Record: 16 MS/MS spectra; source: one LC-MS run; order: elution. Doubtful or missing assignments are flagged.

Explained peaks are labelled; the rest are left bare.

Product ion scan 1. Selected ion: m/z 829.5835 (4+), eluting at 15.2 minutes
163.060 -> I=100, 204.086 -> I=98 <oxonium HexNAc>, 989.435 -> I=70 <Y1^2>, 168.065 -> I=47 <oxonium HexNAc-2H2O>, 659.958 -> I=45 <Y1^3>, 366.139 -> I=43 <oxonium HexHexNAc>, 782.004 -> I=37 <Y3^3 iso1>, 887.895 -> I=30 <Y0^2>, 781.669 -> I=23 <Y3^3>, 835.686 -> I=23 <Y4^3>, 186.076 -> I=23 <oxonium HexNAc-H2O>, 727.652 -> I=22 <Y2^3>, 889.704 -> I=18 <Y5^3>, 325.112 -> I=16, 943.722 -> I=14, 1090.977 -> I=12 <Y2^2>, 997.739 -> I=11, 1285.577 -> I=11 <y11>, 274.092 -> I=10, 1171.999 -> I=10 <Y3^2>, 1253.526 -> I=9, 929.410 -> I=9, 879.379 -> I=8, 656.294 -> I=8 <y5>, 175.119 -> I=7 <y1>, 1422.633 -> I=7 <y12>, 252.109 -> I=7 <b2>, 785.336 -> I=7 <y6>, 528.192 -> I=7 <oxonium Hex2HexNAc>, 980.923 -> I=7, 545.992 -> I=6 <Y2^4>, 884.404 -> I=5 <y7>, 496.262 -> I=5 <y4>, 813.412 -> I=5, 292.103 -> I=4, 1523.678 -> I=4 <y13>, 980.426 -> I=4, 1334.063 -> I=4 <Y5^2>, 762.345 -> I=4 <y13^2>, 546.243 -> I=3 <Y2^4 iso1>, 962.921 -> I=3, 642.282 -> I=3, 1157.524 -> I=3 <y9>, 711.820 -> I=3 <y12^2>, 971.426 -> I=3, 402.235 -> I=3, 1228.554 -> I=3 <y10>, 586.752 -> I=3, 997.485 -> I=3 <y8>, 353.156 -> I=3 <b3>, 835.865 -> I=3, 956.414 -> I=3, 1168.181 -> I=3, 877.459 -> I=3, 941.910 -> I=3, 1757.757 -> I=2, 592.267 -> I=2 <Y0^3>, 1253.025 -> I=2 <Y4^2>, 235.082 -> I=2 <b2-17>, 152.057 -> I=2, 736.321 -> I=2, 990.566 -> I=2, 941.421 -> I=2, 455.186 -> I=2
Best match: NHTHGAC[Carbamidomethyl]LVEC[Carbamidomethyl]PSHR carrying about 1541 Da of N-glycan of unsettled composition (90%)

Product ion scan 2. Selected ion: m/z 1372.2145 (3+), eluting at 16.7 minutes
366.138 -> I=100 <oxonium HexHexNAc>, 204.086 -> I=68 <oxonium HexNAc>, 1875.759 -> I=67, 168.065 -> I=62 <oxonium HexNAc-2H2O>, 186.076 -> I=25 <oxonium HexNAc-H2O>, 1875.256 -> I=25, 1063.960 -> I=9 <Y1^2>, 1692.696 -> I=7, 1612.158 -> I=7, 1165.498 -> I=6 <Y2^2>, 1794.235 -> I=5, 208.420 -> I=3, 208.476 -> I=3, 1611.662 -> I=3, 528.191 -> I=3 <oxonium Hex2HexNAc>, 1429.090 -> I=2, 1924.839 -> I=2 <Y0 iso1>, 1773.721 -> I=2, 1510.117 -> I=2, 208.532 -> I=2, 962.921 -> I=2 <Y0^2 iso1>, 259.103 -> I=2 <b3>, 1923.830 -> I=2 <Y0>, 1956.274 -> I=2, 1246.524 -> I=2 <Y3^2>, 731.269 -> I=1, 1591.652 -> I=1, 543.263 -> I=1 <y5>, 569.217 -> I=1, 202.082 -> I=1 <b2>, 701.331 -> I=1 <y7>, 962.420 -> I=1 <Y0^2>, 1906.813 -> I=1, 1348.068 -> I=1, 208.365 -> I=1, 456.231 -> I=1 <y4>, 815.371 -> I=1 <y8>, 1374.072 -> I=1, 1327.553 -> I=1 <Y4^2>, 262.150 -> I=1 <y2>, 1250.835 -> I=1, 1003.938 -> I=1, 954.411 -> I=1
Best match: NSGLYTC[Carbamidomethyl]QAN[Glycan:HexNAc6Hex6]NSASGHSR (90%)

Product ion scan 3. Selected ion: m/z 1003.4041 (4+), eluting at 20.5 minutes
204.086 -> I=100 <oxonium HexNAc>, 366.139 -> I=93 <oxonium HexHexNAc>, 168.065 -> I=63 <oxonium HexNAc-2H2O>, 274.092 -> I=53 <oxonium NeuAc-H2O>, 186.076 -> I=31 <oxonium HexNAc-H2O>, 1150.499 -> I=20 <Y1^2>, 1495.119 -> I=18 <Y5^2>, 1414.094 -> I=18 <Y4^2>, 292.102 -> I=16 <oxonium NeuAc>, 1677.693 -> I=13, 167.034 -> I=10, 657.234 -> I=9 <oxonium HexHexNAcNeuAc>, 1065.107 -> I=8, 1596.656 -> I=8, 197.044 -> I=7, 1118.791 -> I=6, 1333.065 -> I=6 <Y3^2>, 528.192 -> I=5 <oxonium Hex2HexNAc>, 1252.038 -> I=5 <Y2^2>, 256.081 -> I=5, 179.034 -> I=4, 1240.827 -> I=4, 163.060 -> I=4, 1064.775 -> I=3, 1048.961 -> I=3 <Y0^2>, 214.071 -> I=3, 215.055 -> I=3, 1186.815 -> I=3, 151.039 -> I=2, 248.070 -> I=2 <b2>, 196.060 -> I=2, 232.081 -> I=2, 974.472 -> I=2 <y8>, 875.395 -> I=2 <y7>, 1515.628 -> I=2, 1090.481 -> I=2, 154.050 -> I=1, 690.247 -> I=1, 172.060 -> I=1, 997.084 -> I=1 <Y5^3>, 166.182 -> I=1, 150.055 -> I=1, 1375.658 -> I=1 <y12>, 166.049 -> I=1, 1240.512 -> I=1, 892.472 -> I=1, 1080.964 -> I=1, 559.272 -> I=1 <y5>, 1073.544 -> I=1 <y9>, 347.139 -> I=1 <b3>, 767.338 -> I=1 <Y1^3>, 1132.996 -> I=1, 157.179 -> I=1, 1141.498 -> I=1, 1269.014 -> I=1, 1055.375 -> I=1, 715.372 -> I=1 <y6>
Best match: SC[Carbamidomethyl]VC[Carbamidomethyl]TN[Glycan:HexNAc4Hex5NeuAc1]SSQVVC[Carbamidomethyl]RPEEGK (90%)

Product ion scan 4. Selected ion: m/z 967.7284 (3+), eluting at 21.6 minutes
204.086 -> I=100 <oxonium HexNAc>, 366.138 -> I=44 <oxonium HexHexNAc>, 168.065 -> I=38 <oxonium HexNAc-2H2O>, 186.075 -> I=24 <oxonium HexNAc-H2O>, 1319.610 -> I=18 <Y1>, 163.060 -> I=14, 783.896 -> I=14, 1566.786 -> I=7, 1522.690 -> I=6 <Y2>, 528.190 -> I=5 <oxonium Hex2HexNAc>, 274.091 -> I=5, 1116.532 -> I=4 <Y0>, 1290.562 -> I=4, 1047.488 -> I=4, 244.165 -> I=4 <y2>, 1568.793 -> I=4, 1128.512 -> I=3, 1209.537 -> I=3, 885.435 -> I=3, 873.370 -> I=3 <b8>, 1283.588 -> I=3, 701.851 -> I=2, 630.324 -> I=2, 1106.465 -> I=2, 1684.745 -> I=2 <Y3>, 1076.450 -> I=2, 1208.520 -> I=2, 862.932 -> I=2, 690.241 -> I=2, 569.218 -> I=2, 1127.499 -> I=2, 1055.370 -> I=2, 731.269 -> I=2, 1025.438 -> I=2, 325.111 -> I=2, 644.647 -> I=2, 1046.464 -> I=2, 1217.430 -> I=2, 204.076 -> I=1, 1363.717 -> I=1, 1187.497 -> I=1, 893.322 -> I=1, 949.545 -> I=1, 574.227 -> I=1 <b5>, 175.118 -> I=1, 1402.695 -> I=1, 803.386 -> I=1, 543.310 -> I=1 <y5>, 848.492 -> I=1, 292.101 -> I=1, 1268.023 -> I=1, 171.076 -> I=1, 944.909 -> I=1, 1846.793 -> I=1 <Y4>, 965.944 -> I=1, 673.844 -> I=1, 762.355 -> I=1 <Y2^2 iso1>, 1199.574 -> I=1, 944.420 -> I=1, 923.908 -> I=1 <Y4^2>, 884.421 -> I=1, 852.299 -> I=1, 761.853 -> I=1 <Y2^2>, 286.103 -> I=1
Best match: NEC[Carbamidomethyl]GILADPK carrying about 1785 Da of N-glycan of unsettled composition (90%)

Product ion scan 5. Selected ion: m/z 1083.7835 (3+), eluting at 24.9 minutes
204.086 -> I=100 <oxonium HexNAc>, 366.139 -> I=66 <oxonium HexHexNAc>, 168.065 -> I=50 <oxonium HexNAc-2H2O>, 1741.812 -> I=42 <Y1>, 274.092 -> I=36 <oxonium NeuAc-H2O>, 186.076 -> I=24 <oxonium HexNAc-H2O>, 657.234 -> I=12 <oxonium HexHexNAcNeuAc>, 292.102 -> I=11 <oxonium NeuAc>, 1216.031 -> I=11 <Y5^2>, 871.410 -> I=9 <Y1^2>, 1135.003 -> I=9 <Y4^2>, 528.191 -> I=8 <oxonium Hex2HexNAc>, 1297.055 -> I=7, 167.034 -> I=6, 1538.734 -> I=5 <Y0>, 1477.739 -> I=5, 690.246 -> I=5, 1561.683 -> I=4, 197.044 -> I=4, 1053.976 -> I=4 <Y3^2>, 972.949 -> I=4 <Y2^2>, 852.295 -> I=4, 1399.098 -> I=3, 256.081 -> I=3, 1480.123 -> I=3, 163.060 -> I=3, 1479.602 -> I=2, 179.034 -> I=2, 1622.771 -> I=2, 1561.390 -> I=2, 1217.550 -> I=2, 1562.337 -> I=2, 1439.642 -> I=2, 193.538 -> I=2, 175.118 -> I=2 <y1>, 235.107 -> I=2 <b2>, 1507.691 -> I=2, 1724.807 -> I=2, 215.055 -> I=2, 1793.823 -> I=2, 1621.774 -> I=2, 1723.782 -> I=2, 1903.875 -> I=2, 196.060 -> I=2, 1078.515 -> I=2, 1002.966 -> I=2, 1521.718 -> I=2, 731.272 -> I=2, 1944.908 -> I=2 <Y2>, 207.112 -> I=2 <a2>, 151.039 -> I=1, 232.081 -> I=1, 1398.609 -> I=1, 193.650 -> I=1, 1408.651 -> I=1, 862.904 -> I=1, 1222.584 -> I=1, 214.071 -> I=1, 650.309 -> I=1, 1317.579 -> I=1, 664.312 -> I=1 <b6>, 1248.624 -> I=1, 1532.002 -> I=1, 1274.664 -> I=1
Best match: AYVC[Carbamidomethyl]GIQNSVSAN[Glycan:HexNAc3Hex5NeuAc1]R (90%)

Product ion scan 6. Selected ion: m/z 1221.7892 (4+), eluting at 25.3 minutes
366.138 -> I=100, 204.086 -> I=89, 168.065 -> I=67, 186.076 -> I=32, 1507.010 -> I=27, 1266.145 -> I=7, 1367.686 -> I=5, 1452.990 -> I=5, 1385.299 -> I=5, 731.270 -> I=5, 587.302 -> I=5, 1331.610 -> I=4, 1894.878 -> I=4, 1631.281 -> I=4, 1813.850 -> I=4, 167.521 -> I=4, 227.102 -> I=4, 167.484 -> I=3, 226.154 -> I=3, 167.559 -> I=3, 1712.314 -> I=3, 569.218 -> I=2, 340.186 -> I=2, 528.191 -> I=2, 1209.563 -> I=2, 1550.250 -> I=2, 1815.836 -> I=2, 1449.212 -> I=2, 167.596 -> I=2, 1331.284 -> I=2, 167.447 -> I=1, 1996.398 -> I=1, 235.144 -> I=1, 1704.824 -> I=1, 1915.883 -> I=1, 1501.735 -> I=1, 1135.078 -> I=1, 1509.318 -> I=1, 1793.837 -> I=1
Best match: no confident match

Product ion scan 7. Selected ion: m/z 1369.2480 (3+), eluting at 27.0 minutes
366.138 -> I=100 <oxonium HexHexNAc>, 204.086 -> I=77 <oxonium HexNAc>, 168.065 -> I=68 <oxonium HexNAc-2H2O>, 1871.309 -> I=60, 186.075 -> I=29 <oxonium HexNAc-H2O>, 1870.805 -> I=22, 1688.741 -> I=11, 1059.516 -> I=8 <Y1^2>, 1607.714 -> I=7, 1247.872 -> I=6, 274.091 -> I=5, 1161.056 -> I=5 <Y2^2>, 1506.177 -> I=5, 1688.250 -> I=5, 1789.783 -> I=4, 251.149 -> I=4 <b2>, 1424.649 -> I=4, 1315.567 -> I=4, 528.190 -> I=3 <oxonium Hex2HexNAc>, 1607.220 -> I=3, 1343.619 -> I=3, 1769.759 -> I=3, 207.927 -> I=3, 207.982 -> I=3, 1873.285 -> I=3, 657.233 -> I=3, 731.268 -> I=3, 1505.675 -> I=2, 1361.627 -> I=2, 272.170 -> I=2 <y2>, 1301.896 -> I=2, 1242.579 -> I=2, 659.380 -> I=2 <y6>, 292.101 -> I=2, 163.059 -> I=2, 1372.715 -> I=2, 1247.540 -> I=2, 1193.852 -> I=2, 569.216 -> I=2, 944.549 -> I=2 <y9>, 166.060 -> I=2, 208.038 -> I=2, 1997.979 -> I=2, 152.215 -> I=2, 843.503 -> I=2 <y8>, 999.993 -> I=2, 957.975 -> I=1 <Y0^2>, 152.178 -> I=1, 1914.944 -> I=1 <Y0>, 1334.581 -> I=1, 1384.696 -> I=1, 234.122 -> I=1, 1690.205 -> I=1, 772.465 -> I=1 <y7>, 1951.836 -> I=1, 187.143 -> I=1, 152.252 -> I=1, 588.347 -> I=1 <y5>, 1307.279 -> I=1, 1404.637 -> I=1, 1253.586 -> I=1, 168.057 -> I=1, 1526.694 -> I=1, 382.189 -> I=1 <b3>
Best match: IHMDC[Carbamidomethyl]SNLTALATSKPR plus an N-glycan near 2191 Da; its composition is open (90%)

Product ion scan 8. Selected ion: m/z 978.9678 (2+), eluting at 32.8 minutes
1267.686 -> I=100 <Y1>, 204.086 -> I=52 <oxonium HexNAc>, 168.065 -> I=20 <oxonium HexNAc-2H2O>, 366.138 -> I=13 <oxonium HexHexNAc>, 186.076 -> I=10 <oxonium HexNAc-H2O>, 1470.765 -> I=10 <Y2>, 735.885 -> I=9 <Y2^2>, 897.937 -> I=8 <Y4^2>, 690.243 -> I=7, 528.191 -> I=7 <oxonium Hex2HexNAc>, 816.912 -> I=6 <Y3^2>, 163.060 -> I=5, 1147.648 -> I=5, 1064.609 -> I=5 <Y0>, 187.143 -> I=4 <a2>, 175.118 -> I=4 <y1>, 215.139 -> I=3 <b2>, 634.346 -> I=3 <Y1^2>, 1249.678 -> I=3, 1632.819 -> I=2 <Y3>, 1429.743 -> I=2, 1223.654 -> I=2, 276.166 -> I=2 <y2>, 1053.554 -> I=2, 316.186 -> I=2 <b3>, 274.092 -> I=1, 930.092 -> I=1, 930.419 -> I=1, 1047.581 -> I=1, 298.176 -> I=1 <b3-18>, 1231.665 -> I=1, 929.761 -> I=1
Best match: TLTLFN[Glycan:HexNAc2Hex3]VTR (90%)

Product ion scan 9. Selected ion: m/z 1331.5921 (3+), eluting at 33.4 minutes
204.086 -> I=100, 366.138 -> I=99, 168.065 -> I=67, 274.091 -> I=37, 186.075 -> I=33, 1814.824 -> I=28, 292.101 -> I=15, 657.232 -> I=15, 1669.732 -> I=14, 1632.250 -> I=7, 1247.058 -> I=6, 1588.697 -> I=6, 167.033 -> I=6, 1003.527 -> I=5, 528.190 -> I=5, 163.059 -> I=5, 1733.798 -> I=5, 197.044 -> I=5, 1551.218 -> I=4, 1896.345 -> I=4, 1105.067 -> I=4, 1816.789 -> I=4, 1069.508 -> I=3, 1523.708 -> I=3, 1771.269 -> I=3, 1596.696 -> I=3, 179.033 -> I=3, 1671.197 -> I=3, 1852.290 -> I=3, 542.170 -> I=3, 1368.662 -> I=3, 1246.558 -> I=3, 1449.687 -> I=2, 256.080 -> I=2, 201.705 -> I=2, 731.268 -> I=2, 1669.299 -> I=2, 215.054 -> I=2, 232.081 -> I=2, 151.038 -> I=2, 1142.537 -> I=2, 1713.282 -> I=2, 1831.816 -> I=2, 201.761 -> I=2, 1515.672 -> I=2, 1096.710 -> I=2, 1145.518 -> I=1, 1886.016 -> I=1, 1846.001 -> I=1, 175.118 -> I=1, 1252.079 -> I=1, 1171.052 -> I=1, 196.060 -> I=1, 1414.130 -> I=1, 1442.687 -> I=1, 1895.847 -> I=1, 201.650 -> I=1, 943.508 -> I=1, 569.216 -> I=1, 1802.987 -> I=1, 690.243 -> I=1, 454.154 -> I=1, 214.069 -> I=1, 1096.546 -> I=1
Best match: unknown

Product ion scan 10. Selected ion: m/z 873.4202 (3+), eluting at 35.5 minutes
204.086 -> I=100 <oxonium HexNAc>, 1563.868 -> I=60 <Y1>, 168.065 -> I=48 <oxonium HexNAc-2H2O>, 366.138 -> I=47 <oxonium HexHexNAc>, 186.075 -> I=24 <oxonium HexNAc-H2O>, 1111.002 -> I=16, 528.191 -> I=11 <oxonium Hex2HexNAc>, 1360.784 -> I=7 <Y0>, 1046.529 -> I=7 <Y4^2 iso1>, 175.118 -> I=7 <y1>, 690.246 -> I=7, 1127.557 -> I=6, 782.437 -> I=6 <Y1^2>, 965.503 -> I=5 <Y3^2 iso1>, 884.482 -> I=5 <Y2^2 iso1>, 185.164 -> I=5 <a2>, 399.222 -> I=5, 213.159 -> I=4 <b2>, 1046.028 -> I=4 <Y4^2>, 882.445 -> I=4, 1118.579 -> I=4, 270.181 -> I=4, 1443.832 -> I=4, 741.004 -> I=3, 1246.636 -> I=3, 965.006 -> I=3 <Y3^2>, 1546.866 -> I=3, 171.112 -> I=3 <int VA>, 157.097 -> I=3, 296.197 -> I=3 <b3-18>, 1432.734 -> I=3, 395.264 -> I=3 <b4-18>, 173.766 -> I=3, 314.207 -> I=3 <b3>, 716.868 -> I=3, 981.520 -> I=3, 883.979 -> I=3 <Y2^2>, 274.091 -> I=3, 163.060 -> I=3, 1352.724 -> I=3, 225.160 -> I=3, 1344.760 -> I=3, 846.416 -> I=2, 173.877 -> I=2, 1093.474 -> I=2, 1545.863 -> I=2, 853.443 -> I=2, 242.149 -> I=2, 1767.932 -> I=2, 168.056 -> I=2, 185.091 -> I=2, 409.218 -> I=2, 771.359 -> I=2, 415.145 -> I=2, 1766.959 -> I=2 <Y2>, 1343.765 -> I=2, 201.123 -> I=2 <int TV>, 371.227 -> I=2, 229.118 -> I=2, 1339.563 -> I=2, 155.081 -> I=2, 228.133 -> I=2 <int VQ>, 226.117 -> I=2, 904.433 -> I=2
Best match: VITVQVAN[Glycan:HexNAc3Hex4]FTLR (90%)

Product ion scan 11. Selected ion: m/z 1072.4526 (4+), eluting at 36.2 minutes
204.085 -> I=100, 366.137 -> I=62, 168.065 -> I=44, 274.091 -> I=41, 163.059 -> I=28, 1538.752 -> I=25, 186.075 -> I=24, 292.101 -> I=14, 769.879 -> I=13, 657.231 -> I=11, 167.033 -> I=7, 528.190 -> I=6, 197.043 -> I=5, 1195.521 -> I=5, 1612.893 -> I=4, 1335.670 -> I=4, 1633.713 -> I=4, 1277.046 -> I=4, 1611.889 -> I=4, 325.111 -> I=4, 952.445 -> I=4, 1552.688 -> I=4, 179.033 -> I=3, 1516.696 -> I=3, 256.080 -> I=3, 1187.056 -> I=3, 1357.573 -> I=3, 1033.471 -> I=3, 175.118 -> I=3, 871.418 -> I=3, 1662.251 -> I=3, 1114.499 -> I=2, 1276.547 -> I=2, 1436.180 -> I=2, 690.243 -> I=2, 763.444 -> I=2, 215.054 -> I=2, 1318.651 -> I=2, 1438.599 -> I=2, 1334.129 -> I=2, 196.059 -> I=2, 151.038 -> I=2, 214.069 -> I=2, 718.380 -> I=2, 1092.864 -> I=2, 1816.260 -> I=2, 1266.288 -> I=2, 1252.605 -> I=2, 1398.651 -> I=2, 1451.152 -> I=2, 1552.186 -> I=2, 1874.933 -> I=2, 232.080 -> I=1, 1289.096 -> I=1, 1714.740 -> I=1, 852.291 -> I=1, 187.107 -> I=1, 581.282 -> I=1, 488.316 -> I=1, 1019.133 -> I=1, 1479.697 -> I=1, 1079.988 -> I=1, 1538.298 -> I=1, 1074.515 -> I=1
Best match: no peptide assigned

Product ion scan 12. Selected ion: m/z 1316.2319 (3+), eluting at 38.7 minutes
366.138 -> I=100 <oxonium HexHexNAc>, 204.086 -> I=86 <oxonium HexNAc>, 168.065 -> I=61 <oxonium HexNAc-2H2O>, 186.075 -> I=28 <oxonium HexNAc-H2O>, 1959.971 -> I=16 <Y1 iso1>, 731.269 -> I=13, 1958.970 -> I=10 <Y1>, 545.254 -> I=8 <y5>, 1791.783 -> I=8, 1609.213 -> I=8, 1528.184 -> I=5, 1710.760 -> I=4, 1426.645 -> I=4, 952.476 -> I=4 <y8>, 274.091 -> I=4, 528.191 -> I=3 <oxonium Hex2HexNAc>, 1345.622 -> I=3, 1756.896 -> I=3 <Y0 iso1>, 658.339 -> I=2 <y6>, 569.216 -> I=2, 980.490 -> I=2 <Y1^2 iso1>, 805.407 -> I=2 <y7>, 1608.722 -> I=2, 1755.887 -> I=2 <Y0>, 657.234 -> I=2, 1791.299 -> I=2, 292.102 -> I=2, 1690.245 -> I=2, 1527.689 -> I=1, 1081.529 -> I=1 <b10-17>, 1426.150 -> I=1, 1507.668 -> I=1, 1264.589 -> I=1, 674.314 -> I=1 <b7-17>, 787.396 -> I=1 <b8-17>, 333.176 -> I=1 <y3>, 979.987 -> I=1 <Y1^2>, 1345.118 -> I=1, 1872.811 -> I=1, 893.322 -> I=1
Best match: YLGNATAIFFLPDEGK carrying about 2191 Da of N-glycan of unsettled composition (90%)

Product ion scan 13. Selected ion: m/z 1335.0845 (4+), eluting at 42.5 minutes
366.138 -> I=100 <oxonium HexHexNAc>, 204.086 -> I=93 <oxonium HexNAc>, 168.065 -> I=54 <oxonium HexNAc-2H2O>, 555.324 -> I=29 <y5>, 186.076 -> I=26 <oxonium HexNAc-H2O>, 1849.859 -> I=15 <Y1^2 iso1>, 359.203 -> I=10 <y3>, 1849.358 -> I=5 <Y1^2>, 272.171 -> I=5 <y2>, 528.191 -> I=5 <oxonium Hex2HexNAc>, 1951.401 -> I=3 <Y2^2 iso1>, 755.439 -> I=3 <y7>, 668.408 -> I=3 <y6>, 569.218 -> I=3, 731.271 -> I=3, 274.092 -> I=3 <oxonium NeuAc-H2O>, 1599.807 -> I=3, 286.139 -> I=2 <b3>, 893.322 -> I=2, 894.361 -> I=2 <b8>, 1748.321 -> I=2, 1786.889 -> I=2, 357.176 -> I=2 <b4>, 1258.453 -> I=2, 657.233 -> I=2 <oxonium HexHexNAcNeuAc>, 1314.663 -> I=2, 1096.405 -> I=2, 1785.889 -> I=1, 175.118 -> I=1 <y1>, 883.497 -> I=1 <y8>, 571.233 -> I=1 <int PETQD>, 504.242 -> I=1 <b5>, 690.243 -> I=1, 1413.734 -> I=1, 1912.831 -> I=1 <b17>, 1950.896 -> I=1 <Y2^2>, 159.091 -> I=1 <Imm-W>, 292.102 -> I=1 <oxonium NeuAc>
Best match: DAVAFTC[Carbamidomethyl]EPETQDATYLWWVNNQSLPVSPR plus an N-glycan near 1841 Da; its composition is open, taking the precursor as the M+2 isotope peak (90%)

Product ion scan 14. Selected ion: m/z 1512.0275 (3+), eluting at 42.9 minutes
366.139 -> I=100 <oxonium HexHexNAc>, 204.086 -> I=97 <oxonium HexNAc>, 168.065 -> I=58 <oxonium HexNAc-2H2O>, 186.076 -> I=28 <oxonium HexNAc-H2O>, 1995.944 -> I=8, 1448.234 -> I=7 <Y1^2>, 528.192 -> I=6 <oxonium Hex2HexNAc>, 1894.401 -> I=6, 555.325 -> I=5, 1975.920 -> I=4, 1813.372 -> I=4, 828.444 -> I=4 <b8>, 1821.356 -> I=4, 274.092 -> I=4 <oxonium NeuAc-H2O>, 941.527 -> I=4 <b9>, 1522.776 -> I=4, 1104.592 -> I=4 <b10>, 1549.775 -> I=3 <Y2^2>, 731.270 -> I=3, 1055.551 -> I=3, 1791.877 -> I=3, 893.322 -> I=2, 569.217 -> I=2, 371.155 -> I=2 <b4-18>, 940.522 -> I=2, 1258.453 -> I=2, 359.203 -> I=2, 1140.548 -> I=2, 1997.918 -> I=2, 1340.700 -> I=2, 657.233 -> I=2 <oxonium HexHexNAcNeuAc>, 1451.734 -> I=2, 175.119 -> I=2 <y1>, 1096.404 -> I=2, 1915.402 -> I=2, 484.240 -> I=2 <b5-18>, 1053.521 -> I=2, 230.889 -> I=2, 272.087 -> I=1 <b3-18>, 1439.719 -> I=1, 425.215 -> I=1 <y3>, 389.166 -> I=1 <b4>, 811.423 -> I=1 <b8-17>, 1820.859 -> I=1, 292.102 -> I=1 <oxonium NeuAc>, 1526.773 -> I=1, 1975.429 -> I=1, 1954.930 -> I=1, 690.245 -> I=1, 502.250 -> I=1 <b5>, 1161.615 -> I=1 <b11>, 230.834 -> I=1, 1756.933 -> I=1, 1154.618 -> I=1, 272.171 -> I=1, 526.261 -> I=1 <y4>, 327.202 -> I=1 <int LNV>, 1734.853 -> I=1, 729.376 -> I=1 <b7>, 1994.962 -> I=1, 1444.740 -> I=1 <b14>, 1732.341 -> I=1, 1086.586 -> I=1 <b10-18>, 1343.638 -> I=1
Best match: SDSVILNVLYGPDAPTISPLNTSYR carrying about 1841 Da of N-glycan of unsettled composition, taking the precursor as the M+1 isotope peak (90%)

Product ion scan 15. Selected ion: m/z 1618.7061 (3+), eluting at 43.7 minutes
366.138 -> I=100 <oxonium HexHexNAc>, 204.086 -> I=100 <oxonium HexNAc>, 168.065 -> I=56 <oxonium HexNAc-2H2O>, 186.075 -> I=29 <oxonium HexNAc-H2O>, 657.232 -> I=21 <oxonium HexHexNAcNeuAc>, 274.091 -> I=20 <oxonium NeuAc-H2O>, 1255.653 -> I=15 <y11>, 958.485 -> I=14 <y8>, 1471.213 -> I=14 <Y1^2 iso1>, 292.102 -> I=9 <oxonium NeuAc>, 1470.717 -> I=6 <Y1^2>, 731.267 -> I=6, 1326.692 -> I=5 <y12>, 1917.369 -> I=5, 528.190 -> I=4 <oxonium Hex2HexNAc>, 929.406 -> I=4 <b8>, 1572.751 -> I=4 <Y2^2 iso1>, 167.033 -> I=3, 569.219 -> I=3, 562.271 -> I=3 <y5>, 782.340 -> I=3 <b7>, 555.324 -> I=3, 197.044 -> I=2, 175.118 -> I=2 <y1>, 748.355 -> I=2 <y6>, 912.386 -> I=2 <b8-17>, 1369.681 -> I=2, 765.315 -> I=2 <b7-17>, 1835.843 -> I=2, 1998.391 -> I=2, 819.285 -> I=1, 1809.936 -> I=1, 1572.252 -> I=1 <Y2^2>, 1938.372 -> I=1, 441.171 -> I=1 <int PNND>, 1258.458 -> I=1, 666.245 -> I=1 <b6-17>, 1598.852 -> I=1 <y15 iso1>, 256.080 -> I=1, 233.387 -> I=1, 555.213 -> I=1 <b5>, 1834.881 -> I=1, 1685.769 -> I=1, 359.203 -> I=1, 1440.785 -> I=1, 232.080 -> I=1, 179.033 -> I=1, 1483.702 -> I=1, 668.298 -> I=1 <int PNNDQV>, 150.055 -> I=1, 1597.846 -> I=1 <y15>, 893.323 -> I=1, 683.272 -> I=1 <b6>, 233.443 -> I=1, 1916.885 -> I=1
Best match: NPNNDQVFPN[Glycan:HexNAc5Hex5NeuAc1]GTLAPSIPIWGGSWR (90%)

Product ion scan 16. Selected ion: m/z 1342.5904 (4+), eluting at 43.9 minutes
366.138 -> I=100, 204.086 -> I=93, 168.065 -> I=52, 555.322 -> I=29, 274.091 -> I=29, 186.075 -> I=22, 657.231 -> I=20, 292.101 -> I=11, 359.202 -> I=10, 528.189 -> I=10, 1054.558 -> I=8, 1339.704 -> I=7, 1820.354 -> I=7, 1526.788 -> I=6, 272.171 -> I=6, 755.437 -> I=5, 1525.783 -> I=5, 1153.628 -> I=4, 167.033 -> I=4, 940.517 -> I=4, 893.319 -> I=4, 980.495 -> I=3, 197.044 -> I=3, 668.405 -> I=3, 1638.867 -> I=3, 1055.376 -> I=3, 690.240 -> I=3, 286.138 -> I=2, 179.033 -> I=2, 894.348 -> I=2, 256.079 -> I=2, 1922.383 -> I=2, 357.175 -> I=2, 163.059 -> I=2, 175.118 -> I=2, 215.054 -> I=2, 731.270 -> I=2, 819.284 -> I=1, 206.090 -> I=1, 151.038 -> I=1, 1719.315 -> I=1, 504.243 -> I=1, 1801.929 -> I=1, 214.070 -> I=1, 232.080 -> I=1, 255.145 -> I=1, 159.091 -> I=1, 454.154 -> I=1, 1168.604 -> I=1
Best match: unknown

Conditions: Proteins were proteolysed with trypsin. The fragments were produced by HCD.